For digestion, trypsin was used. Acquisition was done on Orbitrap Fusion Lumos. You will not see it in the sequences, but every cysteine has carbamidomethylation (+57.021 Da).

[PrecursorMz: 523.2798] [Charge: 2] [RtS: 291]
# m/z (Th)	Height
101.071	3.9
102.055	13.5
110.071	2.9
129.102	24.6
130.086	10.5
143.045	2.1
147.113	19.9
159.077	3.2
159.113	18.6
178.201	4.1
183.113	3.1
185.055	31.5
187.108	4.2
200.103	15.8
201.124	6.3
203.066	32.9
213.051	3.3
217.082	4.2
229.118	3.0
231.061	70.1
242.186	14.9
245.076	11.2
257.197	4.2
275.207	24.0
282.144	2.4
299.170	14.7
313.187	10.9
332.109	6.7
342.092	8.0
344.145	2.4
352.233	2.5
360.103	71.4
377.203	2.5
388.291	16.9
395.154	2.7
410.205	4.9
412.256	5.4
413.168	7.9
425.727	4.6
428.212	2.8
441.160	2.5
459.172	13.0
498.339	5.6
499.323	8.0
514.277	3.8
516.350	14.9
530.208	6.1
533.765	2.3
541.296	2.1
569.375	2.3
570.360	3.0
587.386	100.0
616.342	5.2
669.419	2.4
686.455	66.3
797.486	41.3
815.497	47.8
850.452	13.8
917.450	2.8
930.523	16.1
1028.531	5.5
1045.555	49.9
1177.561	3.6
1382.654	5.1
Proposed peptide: DDEVAQLKK
Est. probability: 0.99
Molecular formula: C44H76N12O17
Calculated monoisotopic mass: 1044.5451 Da
Precursor mass error: -0.1 ppm
Share of listed intensity explained: 85%
Bonds covered: 8 of 8
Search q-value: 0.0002
Precursor neutral mass: 1044.545 Da
Order taken from the database: none
Explained peaks:
immonium Q: 101.071
immonium E: 102.055
y1-H2O: 129.102
y1-NH3: 130.086
y1: 147.113
AQ internal: 200.103
EV-CO internal: 201.124
a2: 203.066
b2-H2O: 213.051
DE-CO internal: 217.082
EV internal: 229.118
b2: 231.061
LK internal: 242.186
DE internal: 245.076
y2-H2O: 257.197
y2: 275.207
VAQ internal: 299.170
AQL internal: 313.187
a3: 332.109
b3-H2O: 342.092
DEV internal: 344.145
b3: 360.103
y3: 388.291
VAQL internal: 412.256
EVAQ internal: 428.212
b4-H2O: 441.160
b4: 459.172
y4-H2O: 498.339
y4-NH3: 499.323
prec-H2O²⁺: 514.277
y4: 516.350
b5: 530.208
y5-NH3: 570.360
y5: 587.386
y6: 686.455
y7-H2O: 797.486
y7: 815.497
y8: 930.523
prec: 1045.555